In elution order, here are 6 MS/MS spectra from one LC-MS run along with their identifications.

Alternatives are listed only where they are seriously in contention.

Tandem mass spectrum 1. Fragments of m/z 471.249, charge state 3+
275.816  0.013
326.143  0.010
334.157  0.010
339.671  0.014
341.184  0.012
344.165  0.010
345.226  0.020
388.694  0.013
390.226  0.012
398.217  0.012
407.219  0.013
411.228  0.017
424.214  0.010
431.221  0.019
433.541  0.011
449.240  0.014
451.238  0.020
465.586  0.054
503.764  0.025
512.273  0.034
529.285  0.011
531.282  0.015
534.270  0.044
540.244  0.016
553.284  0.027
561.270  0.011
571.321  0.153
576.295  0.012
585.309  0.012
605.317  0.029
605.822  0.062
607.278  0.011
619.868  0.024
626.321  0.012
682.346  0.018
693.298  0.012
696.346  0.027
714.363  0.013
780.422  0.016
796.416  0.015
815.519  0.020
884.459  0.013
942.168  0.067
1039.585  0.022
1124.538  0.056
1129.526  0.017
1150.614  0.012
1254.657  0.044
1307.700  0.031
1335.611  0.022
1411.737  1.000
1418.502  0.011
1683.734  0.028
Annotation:
341.184 y6-H2O²⁺
345.226 y3
529.285 b4
534.270 b9²⁺
571.321 y5
576.295 y10-NH3²⁺
682.346 y6-NH3
696.346 b6-NH3
1039.585 y9
1124.538 b10
1150.614 y10-H2O
1307.700 y11-NH3
1411.737 parent
Putative peptide: SRERPSQPEGLR, very likely, 90%
Calculated monoisotopic mass: 1410.7328 Da | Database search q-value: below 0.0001 | Protein's organism: Homo sapiens

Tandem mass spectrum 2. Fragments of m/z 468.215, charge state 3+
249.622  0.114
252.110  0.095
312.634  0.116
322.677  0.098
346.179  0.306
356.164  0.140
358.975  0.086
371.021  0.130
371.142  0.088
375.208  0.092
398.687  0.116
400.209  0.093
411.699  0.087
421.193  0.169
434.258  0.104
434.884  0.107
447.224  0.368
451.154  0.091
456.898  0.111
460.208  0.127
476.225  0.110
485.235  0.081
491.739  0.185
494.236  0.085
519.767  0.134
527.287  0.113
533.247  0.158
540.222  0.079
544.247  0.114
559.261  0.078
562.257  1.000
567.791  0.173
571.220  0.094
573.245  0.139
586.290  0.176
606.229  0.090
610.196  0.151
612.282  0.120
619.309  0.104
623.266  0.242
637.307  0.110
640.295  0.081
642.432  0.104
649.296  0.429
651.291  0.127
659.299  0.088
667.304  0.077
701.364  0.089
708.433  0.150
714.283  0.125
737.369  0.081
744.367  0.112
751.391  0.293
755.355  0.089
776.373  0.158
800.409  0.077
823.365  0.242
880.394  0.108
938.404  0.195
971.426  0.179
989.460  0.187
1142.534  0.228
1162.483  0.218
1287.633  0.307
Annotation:
346.179 y3
421.193 b7²⁺
447.224 y4
476.225 b4-H2O
494.236 b4
544.247 y5-H2O
562.257 y5
623.266 b5-H2O
637.307 y11²⁺
649.296 y6
744.367 y7-H2O
823.365 b7-H2O
938.404 b8-H2O
Putative peptide: ELNHM[+15.9949]LSDTGNR, near certain, 99%
Calculated monoisotopic mass: 1401.6307 Da | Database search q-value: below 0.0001 | Protein's organism: Homo sapiens

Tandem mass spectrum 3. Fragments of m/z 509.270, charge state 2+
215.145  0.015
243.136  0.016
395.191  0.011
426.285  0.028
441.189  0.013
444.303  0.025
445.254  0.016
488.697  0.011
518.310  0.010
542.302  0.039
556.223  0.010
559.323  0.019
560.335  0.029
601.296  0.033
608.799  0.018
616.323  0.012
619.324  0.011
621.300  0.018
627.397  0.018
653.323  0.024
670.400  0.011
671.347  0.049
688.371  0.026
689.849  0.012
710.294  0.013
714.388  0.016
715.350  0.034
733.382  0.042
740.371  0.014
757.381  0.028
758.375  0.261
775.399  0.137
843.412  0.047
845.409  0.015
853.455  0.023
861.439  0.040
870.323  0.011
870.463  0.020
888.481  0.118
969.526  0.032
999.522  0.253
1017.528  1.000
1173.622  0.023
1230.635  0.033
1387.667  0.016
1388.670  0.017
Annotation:
243.136 b2
441.189 b4-H2O
444.303 y3
542.302 y4-NH3
556.223 b5-H2O
559.323 y4
671.347 y5-NH3
688.371 y5
757.381 y6-H2O
758.375 y6-NH3
775.399 y6
843.412 b7
870.463 y7-H2O
888.481 y7
1017.528 parent
Putative peptide: ELSEDIRR, near certain, 99%
Calculated monoisotopic mass: 1016.5251 Da | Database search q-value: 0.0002 | Protein's organism: Homo sapiens

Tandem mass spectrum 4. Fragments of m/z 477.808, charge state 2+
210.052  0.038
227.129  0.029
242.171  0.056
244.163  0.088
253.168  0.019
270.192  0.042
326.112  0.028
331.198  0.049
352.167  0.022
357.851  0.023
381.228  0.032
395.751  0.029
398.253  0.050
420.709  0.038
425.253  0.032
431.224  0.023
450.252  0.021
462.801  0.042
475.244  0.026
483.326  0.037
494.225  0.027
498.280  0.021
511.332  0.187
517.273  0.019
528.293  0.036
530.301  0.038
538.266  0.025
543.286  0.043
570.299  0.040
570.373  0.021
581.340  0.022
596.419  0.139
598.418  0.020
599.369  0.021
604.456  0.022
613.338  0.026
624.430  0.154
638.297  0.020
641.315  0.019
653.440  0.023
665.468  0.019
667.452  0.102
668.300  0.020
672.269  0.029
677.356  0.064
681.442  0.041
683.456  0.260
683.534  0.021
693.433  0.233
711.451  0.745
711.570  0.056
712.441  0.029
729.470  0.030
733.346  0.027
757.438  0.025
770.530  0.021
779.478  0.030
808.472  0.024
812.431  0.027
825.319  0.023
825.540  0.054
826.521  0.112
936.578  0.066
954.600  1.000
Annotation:
244.163 y2
253.168 b2-NH3
270.192 b2
331.198 y3
381.228 b3-NH3
395.751 b7-H2O²⁺
398.253 b3
511.332 b4
624.430 b5
683.456 a6
693.433 b6-H2O
711.451 b6
Putative peptide: LRQLLSPK, near certain, 99%
Calculated monoisotopic mass: 953.6022 Da | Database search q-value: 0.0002 | Protein's organism: Homo sapiens

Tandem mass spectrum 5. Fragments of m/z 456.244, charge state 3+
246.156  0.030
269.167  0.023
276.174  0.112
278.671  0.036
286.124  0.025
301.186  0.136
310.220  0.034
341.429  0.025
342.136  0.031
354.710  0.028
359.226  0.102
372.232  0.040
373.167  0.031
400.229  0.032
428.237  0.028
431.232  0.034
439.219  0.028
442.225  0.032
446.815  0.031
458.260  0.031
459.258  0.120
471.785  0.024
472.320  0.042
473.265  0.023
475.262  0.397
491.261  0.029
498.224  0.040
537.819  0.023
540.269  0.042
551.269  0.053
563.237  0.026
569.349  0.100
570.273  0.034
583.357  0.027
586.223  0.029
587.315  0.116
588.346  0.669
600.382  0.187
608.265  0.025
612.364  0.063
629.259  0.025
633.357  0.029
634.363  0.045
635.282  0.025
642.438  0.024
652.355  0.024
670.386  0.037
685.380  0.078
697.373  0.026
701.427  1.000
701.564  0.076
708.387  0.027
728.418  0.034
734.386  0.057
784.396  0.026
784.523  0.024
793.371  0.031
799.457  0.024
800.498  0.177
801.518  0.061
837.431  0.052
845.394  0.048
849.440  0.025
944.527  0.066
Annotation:
276.174 b2
301.186 y3
442.225 y5-NH3
459.258 y5
569.349 b5-CH4SO
587.315 y7
734.386 y8
837.431 b7
944.527 y10
Putative peptide: FKM[+15.9949]PLFGASAPGK, very likely, 90%
Calculated monoisotopic mass: 1365.7115 Da | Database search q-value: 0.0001 | Protein's organism: Homo sapiens

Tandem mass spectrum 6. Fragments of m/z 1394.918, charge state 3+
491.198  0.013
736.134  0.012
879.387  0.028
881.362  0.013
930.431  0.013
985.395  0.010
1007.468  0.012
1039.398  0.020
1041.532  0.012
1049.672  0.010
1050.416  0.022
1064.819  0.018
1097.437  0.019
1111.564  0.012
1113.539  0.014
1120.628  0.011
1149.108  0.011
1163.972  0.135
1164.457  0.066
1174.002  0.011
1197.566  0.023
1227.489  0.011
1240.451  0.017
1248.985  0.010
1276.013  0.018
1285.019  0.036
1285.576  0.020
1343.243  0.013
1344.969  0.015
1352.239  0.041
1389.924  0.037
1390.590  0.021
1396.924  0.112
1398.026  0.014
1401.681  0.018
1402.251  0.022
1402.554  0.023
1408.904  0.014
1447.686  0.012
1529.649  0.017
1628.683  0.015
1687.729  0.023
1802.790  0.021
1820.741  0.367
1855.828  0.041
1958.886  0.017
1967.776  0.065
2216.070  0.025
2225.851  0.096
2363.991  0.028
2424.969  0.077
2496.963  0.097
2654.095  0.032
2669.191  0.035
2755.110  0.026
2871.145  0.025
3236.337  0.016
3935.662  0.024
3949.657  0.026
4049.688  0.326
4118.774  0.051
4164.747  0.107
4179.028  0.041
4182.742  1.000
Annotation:
491.198 y4
881.362 y7
1007.468 b10-H2O
1097.437 y9
1163.972 y20²⁺
1197.566 b12
1276.013 y23-NH3²⁺
1820.741 y16
1967.776 y17
2225.851 y19
2871.145 y26
4049.688 b38
4182.742 parent
Putative peptide: LGLGIDEDDPTADDTSAAVTEEM[+15.9949]PPLEGDDDTSRM[+15.9949]EEVD, very likely, 90%
Calculated monoisotopic mass: 4181.7424 Da | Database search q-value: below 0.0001 | Protein's organism: Homo sapiens

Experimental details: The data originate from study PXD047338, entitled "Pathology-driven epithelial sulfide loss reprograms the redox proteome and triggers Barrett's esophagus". Source organism: Homo sapiens. Sample conditions: material: esophageal biopsy. Enzyme used for proteolysis: trypsin. Note that the instrument was timsTOF Pro 2.